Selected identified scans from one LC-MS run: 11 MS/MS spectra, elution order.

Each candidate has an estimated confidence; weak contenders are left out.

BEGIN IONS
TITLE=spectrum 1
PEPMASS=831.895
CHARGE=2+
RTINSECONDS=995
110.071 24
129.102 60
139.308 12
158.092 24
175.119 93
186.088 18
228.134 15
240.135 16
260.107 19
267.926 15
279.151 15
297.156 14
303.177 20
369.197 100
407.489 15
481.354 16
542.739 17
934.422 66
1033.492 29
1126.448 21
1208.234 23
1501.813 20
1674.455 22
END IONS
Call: MAGGGQKVC(cam)YIEGHR
Assignment confidence: fairly high, 90%
Matched peaks: H immonium at 110.07 | y1-NH3 at 158.09 | y1 at 175.12 | internal GQ at 186.09 | b3 at 260.11 | y3 at 369.20 | y7 at 934.42 | y8 at 1033.49

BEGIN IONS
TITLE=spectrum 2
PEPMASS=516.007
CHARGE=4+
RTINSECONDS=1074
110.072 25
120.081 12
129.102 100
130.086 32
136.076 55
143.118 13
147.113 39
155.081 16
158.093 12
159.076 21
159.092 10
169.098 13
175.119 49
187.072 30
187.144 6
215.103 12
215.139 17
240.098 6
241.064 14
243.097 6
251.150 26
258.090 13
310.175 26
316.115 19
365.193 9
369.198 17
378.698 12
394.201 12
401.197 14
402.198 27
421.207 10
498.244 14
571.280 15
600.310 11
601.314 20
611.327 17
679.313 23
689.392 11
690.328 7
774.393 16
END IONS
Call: IHNAENIQPGEQKYEYK
Assignment confidence: fairly high, 90%
Matched peaks: H immonium at 110.07 | y1-H2O at 129.10 | y1-NH3 at 130.09 | Y immonium at 136.08 | y1 at 147.11 | b2 at 251.15 | y2 at 310.18 | b3 at 365.19 | y3-H2O at 421.21 | y9++ at 571.28 | b6 at 679.31 | b7-H2O at 774.39

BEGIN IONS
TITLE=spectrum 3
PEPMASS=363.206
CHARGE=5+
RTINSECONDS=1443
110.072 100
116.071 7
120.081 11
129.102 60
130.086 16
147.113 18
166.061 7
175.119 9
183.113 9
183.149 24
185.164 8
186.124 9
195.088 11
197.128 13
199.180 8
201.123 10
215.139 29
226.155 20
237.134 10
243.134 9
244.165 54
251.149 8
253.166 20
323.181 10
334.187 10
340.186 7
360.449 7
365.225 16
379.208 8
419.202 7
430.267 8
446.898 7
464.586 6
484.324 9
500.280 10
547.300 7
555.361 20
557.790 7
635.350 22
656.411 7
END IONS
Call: IELHGKPIEVEHSVPK
Assignment confidence: fairly high, 90%
Matched peaks: H immonium at 110.07 | y1-H2O at 129.10 | y1-NH3 at 130.09 | y1 at 147.11 | a2 at 215.14 | y2-H2O at 226.16 | b2 at 243.13 | y2 at 244.17 | internal HGK at 323.18 | internal PIE at 340.19 | y4 at 430.27 | b9-H2O++ at 500.28

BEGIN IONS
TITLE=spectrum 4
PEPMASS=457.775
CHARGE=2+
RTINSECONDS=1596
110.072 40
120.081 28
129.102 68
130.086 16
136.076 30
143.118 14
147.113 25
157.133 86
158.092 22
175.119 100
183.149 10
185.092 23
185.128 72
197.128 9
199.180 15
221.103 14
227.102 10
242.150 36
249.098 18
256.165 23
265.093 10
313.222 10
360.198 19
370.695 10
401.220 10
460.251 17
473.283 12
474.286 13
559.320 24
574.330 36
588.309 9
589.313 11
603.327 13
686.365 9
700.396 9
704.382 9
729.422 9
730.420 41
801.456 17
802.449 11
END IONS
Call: LAGVTLGQR
Assignment confidence: high, 99%
Matched peaks: a2 at 157.13 | y1-NH3 at 158.09 | y1 at 175.12 | b2 at 185.13 | b3 at 242.15 | y3 at 360.20 | y4 at 473.28 | y5 at 574.33 | y7 at 730.42 | y8 at 801.46

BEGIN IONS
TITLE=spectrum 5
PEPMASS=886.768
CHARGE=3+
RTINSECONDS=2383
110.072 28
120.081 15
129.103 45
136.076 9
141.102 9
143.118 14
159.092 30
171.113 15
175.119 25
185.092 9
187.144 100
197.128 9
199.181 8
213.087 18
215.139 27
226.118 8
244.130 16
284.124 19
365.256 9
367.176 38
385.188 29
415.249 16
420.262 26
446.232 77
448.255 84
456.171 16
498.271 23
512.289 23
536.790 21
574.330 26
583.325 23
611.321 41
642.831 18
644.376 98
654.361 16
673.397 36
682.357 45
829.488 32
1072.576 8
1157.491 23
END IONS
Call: TLEDNSEKWAVTPDAGDGVVKPSSR
Assignment confidence: fairly high, 90%
Matched peaks: W immonium at 159.09 | y1 at 175.12 | a2 at 187.14 | b2-H2O at 197.13 | b2 at 215.14 | internal PDA at 284.12 | y8++ at 415.25 | y4 at 446.23 | internal PDAGD at 456.17 | y11++ at 536.79 | y5 at 574.33 | y13++ at 642.83 | y6 at 673.40 | y8 at 829.49 | y11 at 1072.58

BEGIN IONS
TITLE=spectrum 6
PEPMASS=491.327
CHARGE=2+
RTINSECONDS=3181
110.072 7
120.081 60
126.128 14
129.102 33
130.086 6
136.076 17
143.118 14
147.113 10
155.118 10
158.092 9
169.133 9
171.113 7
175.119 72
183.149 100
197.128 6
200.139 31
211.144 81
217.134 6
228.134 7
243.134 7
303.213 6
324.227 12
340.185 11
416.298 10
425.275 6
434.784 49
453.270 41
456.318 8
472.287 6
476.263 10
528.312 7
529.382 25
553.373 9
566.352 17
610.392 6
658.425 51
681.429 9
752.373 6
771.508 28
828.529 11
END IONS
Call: LPKELLLR
Assignment confidence: fairly high, 90%
Matched peaks: y1-NH3 at 158.09 | y1 at 175.12 | a2 at 183.15 | b2 at 211.14 | internal EL at 243.13 | y7++ at 434.78 | y6 at 771.51
Further peaks fit a co-eluting peptide: KQGTIFLAGPPLVK [z=3] - y1 at 147.11 | y4 at 456.32 | b5 at 528.31 | y5 at 553.37 | y6 at 610.39 | y7 at 681.43

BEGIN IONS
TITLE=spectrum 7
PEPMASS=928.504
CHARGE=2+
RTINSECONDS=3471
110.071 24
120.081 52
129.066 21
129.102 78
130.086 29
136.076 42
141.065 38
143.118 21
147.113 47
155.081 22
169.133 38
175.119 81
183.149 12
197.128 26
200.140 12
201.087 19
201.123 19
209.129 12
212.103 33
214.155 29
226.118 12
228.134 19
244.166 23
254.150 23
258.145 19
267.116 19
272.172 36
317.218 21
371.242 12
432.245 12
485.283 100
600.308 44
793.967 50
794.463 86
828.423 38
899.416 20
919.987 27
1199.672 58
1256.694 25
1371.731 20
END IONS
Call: QIFSVILRPSDDNPVR
Assignment confidence: fairly high, 90%
Matched peaks: F immonium at 120.08 | y1 at 175.12 | a2 at 214.16 | y3 at 371.24 | y4 at 485.28 | y5 at 600.31 | y8 at 899.42 | prec-NH3++ at 919.99 | b11 at 1256.69 | b12 at 1371.73

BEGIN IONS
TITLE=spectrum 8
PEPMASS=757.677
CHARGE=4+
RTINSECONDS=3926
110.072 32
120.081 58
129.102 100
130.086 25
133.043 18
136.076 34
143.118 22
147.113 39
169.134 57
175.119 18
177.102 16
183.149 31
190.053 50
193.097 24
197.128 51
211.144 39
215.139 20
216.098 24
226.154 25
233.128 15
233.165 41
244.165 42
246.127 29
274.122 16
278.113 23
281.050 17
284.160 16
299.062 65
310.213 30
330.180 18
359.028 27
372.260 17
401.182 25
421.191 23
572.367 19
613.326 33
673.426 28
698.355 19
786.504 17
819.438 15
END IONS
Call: LPVISQNIHAPIANESASSQALITSIKPK
Assignment confidence: fairly high, 90%
Matched peaks: H immonium at 110.07 | y1-H2O at 129.10 | y1-NH3 at 130.09 | y1 at 147.11 | a2 at 183.15 | b2 at 211.14 | y2-H2O at 226.15 | y2 at 244.17 | b3 at 310.21 | y3 at 372.26 | y6 at 673.43 | y7 at 786.50

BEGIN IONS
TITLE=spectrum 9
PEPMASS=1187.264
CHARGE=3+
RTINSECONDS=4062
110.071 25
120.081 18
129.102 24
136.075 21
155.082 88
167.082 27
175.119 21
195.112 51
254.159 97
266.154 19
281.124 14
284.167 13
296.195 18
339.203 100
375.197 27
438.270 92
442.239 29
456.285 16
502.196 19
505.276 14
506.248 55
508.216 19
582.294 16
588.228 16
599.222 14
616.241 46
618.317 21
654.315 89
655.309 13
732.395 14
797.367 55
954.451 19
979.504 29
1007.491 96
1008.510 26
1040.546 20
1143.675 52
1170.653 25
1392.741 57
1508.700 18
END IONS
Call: RPHDYQPLPGMSENPSVYVPGVVSTVVPDSAHK
Assignment confidence: fairly high, 90%
Matched peaks: H immonium at 110.07 | y1-H2O at 129.10 | Y immonium at 136.08 | internal PG at 155.08 | b2 at 254.16 | y2 at 284.17 | internal VVP at 296.20 | internal QPL at 339.20 | y4 at 442.24 | internal PGMSE at 502.20 | b4 at 506.25 | internal PDSAH at 508.22 | internal PGMSEN at 616.24 | y6 at 654.32 | b6 at 797.37 | a8 at 979.50 | b8 at 1007.49 | y10 at 1040.55 | y14 at 1392.74 | b13 at 1508.70

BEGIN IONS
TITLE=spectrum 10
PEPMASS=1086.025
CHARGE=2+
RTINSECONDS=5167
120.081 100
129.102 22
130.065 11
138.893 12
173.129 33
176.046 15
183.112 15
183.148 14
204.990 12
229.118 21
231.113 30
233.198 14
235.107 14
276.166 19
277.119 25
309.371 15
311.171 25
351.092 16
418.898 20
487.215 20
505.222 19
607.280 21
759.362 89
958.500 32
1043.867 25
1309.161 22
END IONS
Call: EFLDFFWDIAKPEQETR
Assignment confidence: fairly high, 90%
Matched peaks: F immonium at 120.08 | internal LD at 229.12 | y2 at 276.17 | b2 at 277.12 | b4-H2O at 487.22 | b4 at 505.22 | y6 at 759.36 | y8 at 958.50

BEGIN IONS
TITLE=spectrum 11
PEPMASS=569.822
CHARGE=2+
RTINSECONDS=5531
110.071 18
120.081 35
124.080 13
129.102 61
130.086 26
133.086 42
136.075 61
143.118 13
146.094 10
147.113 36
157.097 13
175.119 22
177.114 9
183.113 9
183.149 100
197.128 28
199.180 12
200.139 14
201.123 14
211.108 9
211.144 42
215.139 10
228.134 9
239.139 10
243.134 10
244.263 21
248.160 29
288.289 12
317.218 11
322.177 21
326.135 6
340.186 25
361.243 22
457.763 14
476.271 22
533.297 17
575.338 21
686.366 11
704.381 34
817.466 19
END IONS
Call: (pyro)-QLPLEVDLTK
Assignment confidence: high, 99%
Matched peaks: y1-H2O at 129.10 | y1-NH3 at 130.09 | y1 at 147.11 | a2 at 197.13 | y2 at 248.16 | b3 at 322.18 | internal PLE at 340.19 | y3 at 361.24 | y8++ at 457.76 | y4 at 476.27 | y5 at 575.34 | y6-H2O at 686.37 | y6 at 704.38 | y7 at 817.47

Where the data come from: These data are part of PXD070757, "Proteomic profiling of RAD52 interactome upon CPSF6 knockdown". The biological source of the sample is Homo sapiens. The study maps proteins that co-purify with FLAG-tagged RAD52 in HEK293T cells and asks how the interactome changes when CPSF6 is depleted by shRNA. RAD52-FLAG pulldowns from CPSF6-knockdown and control-shRNA cells are compared, with an empty-vector FLAG pulldown as background control. Cells lysed in HEPES/Triton buffer, anti-FLAG M2 agarose immunoprecipitation, SDS elution, short SDS-PAGE run, in-gel trypsin digestion, nanoLC-MS/MS on Q Exactive. Sample details: strain: HEK293T; material: cells; genotype: control shRNA; treatment: RAD52-FLAG bait; extract: anti-FLAG immunoprecipitation. For digestion, trypsin was used. Fragmentation by HCD; spectra measured on Q Exactive.